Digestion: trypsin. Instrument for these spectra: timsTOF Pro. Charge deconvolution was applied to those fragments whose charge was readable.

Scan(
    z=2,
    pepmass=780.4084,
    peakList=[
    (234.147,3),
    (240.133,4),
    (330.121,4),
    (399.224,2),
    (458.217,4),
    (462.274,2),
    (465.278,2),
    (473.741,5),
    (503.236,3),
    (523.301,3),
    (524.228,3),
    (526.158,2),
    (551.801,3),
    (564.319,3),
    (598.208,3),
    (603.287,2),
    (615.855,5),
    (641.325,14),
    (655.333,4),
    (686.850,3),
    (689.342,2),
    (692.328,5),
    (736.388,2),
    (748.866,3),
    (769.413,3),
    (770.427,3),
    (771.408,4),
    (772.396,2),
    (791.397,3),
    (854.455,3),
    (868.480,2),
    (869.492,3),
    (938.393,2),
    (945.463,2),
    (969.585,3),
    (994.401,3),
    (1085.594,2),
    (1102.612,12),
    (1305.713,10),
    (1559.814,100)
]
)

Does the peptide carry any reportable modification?
Modifications to report: none.

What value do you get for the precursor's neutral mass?
Neutral mass = 2 × (m/z − 1.00728) = 1558.802 Da.

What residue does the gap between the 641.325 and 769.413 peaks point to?
Spacing 128.088 -> lysine (K), residue mass 128.095.

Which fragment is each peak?
1559.814 (precursor); 641.325 (y5); 1102.612 (y9); 692.328 (b6); 615.855 (y10++); 771.408 (precursor-H2O++); 458.217 (b4); 330.121 (b3); 655.333 (b11-NH3++); 234.147 (y2); 551.801 (y9++); 791.397 (b7); 769.413 (y6); 736.388 (y12-NH3++); 1085.594 (y9-NH3); 868.480 (y7)

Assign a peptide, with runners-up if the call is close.
* AEEKPHVKPYFSK (confidence 0.99)

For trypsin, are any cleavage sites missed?
No, none.